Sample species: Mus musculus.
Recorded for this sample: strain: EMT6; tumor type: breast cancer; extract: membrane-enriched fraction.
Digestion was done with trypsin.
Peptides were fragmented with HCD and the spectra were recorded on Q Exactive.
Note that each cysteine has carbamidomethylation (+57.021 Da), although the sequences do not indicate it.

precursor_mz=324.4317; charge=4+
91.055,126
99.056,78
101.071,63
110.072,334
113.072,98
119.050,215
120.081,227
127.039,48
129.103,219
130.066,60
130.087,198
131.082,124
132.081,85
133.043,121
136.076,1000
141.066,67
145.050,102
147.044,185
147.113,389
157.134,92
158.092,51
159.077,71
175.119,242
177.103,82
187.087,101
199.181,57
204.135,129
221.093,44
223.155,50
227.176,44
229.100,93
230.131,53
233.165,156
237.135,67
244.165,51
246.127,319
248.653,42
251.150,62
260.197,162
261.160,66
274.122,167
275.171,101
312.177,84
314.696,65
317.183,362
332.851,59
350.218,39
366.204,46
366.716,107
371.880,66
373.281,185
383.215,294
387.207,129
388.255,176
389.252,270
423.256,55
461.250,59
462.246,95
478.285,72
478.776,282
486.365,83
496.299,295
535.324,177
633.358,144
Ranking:
1. YGTQLVHLAHR	99%
Modifications: none | Formula: C58H91N19O15 | Precursor mass error: +2.7 ppm | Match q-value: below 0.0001 | Protein's organism: Mus musculus | Observed mass: 1293.698 Da | Residues the ladder does not order: Y1-G2, T3-Q4
Matched peaks:
mz,ion
136.076,Imm-Y
317.183,y5^2
110.072,Imm-H
496.299,y4
383.215,y3
478.776,y8-NH3^2
175.119,y1
633.358,y5
366.716,y6^2
312.177,y2
478.285,y4-H2O
101.071,Imm-Q
423.256,y7^2
158.092,y1-NH3
221.093,b2
248.653,y4^2
350.218,int(LVH)